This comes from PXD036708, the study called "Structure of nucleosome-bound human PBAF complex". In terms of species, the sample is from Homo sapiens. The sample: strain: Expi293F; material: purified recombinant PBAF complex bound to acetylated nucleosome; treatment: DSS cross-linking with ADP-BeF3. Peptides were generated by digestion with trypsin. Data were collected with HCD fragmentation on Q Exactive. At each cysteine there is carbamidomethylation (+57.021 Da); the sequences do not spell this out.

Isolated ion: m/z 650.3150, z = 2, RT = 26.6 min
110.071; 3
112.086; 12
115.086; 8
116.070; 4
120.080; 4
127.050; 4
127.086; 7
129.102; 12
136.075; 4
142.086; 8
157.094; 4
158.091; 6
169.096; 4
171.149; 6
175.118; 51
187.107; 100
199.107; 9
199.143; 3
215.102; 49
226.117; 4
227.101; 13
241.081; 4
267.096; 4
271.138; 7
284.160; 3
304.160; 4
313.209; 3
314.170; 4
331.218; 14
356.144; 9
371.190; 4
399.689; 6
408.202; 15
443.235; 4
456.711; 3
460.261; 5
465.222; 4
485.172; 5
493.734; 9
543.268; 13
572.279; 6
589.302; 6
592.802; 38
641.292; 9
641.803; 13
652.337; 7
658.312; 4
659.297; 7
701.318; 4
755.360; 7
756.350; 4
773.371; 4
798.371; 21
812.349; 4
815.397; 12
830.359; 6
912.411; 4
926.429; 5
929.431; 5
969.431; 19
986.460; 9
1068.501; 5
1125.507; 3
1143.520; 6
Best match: DVVGNPEEERR
Estimated probability: 0.99
Could also be: nothing close
Modified residues: none
Molecular formula: C52H86N18O21
Mass error: -4.6 ppm
Cleavages seen: 9 of 10
Measured neutral mass: 1298.615 Da
Order not fixed by the main ion series: P6-E7
Fragment annotation:
110.071; 3 <unknown>
112.086; 12 <R-NH3 immonium>
115.086; 8 <unknown>
116.070; 4 <unknown>
120.080; 4 <unknown>
127.050; 4 <unknown>
127.086; 7 <unknown>
129.102; 12 <unknown>
136.075; 4 <unknown>
142.086; 8 <unknown>
157.094; 4 <unknown>
158.091; 6 <y1-NH3>
169.096; 4 <unknown>
171.149; 6 <internal VV-CO>
175.118; 51 <y1>
187.107; 100 <a2>
199.107; 9 <internal PE-CO>
199.143; 3 <internal VV>
215.102; 49 <b2>
226.117; 4 <unknown>
227.101; 13 <internal PE>
241.081; 4 <unknown>
267.096; 4 <unknown>
271.138; 7 <internal VGN>
284.160; 3 <unknown>
304.160; 4 <unknown>
313.209; 3 <y2-H2O>
314.170; 4 <b3>
331.218; 14 <y2>
356.144; 9 <internal PEE>
371.190; 4 <b4>
399.689; 6 <y6-NH3++>
408.202; 15 <y6++>
443.235; 4 <y3-NH3>
456.711; 3 <y7-NH3++>
460.261; 5 <y3>
465.222; 4 <y7++>
485.172; 5 <unknown>
493.734; 9 <y8++>
543.268; 13 <y9++>
572.279; 6 <y4-NH3>
589.302; 6 <y4>
592.802; 38 <y10++>
641.292; 9 <unknown>
641.803; 13 <precursor-NH3++>
652.337; 7 <unknown>
658.312; 4 <unknown>
659.297; 7 <unknown>
701.318; 4 <y5-NH3>
755.360; 7 <unknown>
756.350; 4 <unknown>
773.371; 4 <unknown>
798.371; 21 <y6-NH3>
812.349; 4 <unknown>
815.397; 12 <y6>
830.359; 6 <unknown>
912.411; 4 <y7-NH3>
926.429; 5 <unknown>
929.431; 5 <y7>
969.431; 19 <unknown>
986.460; 9 <y8>
1068.501; 5 <y9-NH3>
1125.507; 3 <b10>
1143.520; 6 <unknown>